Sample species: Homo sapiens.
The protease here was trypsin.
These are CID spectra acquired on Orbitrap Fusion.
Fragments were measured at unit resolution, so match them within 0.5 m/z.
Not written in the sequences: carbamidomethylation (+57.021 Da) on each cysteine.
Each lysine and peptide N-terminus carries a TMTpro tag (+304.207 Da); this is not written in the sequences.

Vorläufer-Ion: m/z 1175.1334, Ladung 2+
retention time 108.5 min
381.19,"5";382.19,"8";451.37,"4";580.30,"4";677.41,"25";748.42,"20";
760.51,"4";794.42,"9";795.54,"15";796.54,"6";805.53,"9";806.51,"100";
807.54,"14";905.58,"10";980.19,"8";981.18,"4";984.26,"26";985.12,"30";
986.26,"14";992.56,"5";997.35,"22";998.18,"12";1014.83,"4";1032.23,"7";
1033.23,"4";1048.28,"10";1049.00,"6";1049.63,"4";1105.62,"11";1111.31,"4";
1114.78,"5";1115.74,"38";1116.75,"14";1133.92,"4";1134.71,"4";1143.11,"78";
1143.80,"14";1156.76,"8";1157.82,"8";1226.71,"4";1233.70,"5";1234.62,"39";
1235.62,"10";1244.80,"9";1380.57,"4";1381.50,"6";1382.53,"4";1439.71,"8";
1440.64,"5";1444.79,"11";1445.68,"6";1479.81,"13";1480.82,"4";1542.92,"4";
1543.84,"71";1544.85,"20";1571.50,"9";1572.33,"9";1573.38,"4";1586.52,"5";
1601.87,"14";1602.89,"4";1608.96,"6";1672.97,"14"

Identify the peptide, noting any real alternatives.
1. QEDAPM(ox)IEPLVPEEK (confidence 0.99)

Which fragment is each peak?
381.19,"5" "none";382.19,"8" "none";451.37,"4" "y1";580.30,"4" "y2";677.41,"25" "b3";748.42,"20" "b4";
760.51,"4" "none";794.42,"9" "none";795.54,"15" "none";796.54,"6" "none";805.53,"9" "none";806.51,"100" "y4";
807.54,"14" "y4 iso1";905.58,"10" "y5";980.19,"8" "none";981.18,"4" "none";984.26,"26" "none";985.12,"30" "none";
986.26,"14" "none";992.56,"5" "b6";997.35,"22" "none";998.18,"12" "none";1014.83,"4" "none";1032.23,"7" "none";
1033.23,"4" "none";1048.28,"10" "none";1049.00,"6" "none";1049.63,"4" "none";1105.62,"11" "b7";1111.31,"4" "none";
1114.78,"5" "none";1115.74,"38" "y7";1116.75,"14" "y7 iso1";1133.92,"4" "none";1134.71,"4" "none";1143.11,"78" "none";
1143.80,"14" "none";1156.76,"8" "none";1157.82,"8" "none";1226.71,"4" "y8-H2O";1233.70,"5" "none";1234.62,"39" "b8";
1235.62,"10" "b8 iso1";1244.80,"9" "y8";1380.57,"4" "none";1381.50,"6" "none";1382.53,"4" "none";1439.71,"8" "none";
1440.64,"5" "none";1444.79,"11" "b10";1445.68,"6" "b10 iso1";1479.81,"13" "none";1480.82,"4" "none";1542.92,"4" "none";
1543.84,"71" "b11";1544.85,"20" "b11 iso1";1571.50,"9" "none";1572.33,"9" "none";1573.38,"4" "none";1586.52,"5" "none";
1601.87,"14" "y11";1602.89,"4" "y11 iso1";1608.96,"6" "none";1672.97,"14" "y12"

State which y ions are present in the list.
y1, y2, y4, y5, y7, y8, y11 and y12.

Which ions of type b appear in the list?
b3, b4, b6, b7, b8, b10 and b11.

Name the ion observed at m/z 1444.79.
The ion b10 accounts for m/z 1444.79: the first 10 residues (QEDAPMIEPL), charge 1+.